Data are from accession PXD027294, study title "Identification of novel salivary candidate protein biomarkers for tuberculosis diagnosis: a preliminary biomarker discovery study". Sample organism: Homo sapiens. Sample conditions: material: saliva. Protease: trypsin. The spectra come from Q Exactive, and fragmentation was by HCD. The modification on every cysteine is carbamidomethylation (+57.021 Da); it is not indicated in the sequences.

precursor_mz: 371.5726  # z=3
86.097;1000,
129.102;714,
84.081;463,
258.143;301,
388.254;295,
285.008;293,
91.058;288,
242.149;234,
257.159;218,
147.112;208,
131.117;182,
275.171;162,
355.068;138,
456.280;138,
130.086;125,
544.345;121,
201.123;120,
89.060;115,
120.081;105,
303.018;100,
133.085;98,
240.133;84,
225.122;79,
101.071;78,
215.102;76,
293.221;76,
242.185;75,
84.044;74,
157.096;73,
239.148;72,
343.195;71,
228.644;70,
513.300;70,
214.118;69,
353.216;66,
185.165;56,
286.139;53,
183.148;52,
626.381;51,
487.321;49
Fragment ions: [(147.112, "y1+ +K"), (275.171, "y2+ +Q"), (388.254, "y3+ +L"), (487.321, "y4+ +V"), (544.345, "y5+ +G"), (242.185, "b2+ +LK"), (456.280, "b4+ +VD"), (228.644, "b4++"), (626.381, "b6+ +LG"), (129.102, "y1-H2O+"), (130.086, "y1-NH3+"), (257.159, "y2-H2O+"), (258.143, "y2-NH3+"), (286.139, "int DLG"), (343.195, "int KVD"), (84.044, "imm(Q-NH3)"), (84.081, "imm(K-NH3)"), (86.097, "imm(L/I)"), (101.071, "imm(Q)")]
Candidates, best first:
* LKVDLGVLQK, 0.99
PTMs: none | Molecular formula: C51H93N13O14 | Precursor mass error: -0.5 ppm | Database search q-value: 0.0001 | Protein's organism: Homo sapiens | Neutral mass: 1111.696 Da | Stretches of unproven order: L1-K2, V3-D4